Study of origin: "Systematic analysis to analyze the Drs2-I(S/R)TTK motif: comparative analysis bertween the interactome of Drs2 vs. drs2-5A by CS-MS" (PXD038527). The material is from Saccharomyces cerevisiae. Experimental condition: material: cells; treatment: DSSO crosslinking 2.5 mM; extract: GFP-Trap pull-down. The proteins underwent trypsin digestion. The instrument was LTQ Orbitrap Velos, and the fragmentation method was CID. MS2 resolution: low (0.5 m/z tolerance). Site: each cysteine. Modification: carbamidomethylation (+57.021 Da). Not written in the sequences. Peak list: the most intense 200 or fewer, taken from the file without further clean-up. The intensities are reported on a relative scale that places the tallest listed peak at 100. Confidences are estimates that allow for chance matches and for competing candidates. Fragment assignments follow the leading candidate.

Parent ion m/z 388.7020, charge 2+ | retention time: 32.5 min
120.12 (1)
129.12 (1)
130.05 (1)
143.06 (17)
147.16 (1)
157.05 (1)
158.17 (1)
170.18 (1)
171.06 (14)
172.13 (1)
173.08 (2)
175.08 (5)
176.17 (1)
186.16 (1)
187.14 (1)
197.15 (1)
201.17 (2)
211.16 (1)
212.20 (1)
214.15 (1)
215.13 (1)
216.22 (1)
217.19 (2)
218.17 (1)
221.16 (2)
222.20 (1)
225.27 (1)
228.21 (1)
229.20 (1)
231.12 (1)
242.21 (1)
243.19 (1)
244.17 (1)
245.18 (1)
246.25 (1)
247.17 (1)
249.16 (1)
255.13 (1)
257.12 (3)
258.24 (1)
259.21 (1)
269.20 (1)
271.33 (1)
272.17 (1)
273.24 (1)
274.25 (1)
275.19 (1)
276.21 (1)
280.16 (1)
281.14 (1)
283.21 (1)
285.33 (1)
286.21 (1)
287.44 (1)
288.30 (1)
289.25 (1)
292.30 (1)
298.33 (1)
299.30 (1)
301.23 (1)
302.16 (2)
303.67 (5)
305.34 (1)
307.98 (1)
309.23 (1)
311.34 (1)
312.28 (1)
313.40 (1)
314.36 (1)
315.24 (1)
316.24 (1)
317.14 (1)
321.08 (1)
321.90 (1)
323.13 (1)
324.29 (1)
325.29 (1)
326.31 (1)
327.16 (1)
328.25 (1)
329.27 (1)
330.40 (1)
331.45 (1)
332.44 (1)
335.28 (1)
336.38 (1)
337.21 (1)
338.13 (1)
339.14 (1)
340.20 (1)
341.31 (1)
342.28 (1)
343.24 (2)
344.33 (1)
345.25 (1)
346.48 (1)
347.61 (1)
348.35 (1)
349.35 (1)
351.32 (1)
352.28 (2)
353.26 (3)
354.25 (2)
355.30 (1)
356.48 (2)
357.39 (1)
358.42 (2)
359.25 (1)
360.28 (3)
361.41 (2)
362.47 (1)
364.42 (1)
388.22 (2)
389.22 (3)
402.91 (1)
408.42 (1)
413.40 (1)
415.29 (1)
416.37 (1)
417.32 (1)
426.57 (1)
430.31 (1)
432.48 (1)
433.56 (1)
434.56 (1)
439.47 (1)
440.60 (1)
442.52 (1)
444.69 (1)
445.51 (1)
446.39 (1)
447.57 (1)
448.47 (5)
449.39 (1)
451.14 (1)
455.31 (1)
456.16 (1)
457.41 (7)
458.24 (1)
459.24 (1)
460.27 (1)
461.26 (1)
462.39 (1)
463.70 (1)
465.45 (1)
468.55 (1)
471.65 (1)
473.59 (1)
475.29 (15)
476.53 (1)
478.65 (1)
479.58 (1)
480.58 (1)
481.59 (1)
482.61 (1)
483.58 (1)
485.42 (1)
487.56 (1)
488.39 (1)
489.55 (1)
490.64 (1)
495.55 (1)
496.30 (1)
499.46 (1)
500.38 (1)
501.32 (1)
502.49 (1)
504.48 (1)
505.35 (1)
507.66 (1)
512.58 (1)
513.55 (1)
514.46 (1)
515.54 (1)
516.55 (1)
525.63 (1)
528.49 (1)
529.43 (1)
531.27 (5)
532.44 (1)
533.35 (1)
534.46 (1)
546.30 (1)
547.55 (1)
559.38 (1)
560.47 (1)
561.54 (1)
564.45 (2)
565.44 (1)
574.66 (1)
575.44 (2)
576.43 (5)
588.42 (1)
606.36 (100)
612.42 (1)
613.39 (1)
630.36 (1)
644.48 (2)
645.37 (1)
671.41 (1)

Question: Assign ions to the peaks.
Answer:
mz,ion
606.36,y5
143.06,a2
475.29,y4
171.06,b2
457.41,y4-H2O
531.27,b5
303.67,y5++
360.28,y3
302.16,b3
532.44,b5 13C
458.24,y4-H2O 13C

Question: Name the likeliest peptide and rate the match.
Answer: GIMDNVK - 95%

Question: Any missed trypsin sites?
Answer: No site was missed.